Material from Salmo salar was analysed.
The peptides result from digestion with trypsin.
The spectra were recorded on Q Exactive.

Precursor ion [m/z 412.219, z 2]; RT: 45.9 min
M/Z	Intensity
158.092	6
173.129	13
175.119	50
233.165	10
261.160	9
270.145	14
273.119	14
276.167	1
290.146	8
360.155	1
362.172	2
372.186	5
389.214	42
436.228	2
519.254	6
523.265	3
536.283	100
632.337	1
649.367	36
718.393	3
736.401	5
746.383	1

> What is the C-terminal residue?
Arginine [R].

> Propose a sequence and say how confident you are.
SSLFVDR - 0.99

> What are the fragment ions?
y1 175.119
y2 290.146
y3 389.214
y4 536.283
y5 649.367
y6 736.401
y1-NH3 158.092
y2-NH3 273.119
y3-NH3 372.186
y4-NH3 519.254
y5-NH3 632.337
y6-H2O 718.393
b3-H2O 270.145
internal-LF-CO 233.165
internal-LF 261.160
internal-FVD 362.172

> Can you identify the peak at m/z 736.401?
What appears at m/z 736.401 is y6, namely the last 6 residues (SLFVDR), charge 1+.

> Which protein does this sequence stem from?
Alpha-2-macroglobulin (LOC106580921, A0A1S3NRT6), residues 1393 to 1399; the same sequence is also encoded elsewhere (other genes: 2).

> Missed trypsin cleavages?
Zero.